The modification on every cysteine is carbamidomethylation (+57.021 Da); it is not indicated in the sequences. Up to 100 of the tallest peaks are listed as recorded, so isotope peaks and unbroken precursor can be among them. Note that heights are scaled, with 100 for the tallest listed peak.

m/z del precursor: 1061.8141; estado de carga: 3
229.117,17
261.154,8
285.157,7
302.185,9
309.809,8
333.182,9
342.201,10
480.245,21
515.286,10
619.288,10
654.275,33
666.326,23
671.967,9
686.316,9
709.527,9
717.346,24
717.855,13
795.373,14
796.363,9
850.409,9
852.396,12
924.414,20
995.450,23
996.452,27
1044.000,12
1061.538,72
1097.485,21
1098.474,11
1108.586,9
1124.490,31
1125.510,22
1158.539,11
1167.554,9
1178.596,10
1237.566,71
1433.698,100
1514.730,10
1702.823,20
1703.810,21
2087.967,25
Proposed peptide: SDLFQDDLYPDTAGPDPVLEAEEWFEGK
Confidence: strong, 90%
Mods: none
Elemental formula: C144H203N31O51
Theoretical neutral mass: 3182.4244 Da
Precursor mass error: -1.2 ppm
Share of listed intensity explained: 59%
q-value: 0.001
From protein: Coronin (coro1cb, A0A8M9QEN6)
Residues: 1273-1300
Species: Danio rerio
Precursor neutral mass: 3182.420 Da
Order not fixed by the main ion series: S1-L8, P10-A13, G14-D16, P17-V18, E26-K28
Fragment annotation:
- internal-DL, 229.117
- y3, 333.182
- internal-VLE, 342.201
- y4, 480.245
- y10 2+, 619.288
- y5, 666.326
- y12 2+, 717.346
- y6, 795.373
- y7, 924.414
- y8, 995.450
- y8 isotope, 996.452
- y19 2+, 1044.000
- b9, 1097.485
- y9, 1124.490
- y20 2+, 1125.510
- y10, 1237.566
- y12, 1433.698
- y15, 1702.823

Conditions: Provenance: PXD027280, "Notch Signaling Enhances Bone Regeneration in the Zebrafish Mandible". The sample comes from Danio rerio. The sample: material: regenerating mandible tissue. The proteins underwent trypsin digestion. Note that the instrument was Q Exactive HF. Fragments with a clear isotope pattern were recalculated as singly charged ions.